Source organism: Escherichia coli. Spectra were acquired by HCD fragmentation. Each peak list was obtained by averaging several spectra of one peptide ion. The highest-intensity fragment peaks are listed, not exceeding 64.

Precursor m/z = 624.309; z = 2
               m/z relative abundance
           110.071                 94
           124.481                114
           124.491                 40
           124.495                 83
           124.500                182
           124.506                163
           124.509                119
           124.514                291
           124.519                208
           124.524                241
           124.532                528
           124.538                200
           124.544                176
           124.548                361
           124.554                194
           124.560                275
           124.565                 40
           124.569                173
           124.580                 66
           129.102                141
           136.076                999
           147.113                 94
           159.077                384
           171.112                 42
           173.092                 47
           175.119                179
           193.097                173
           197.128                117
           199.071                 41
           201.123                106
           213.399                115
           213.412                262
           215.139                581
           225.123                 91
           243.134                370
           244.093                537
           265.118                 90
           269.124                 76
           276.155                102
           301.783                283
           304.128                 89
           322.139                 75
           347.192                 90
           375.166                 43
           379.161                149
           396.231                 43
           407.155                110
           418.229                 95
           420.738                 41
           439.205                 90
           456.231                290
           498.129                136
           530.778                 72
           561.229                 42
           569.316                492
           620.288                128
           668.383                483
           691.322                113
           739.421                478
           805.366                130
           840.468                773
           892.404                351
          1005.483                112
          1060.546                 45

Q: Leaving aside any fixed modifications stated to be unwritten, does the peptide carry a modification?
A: The answer is yes: methylation on D11.

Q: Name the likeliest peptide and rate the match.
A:
1. ELISNASDAAD(+14.02)K	almost certain

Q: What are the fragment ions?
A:
y1-H2O	129.102
y1	147.113
a2	215.139
b2-H2O	225.123
b2	243.134
y2	276.155
y3	347.192
y4	418.229
y6	620.288
y7	691.322
y8	805.366
y9	892.404
y10	1005.483

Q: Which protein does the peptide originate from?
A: Chaperone protein HtpG (htpG, P0A6Z3), residues 34 to 45.

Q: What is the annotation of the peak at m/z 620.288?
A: The signal at m/z 620.288 corresponds to y6, namely the last 6 residues (SDAADK), charge 1+.

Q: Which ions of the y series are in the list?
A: y1, y2, y3, y4, y6, y7, y8, y9 and y10.

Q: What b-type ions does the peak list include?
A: b2.